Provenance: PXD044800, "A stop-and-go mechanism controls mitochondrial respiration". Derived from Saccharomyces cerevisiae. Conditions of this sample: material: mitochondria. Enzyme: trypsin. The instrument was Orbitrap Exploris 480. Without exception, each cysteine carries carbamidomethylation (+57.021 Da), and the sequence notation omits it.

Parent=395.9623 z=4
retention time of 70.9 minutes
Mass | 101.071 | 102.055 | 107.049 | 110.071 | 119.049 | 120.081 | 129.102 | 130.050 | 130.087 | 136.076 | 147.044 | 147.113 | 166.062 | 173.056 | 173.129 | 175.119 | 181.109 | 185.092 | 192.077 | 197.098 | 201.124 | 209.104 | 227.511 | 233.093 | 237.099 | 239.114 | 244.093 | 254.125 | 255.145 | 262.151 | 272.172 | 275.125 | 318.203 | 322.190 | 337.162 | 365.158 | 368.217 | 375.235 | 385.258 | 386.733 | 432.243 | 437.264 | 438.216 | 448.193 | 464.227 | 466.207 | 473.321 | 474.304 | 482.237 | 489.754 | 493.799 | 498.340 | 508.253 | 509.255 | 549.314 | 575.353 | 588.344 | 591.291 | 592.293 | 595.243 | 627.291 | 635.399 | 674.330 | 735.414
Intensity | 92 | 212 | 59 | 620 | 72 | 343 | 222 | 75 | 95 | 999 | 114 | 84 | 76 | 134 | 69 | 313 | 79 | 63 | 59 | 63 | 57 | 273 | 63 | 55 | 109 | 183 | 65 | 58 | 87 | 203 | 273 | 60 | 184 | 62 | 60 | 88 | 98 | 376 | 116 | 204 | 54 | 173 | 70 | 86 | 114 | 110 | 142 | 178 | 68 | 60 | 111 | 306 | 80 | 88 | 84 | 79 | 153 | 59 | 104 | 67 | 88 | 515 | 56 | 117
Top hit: [Formyl]-AHQTELTHHLLPR
Chance of being right: 50%
Not ruled out: AHQT[Formyl]ELTHHLLPR 30%
These differ only in where the modification sits.
Measured neutral mass: 1579.820 Da
Fragment annotation (best match): 175.119 -> y1, 272.172 -> y2, 385.258 -> y3, 498.340 -> y4, 635.399 -> y5, 318.203 -> y5++, 386.733 -> y6++, 493.799 -> y8++, 237.099 -> b2, 365.158 -> b3, 466.207 -> b4, 595.243 -> b5, 255.145 -> y2-NH3, 549.314 -> y9-H2O++, 448.193 -> b4-H2O, 209.104 -> a2, 337.162 -> a3, 101.071 -> imm Q, 102.055 -> imm E, 110.071 -> imm H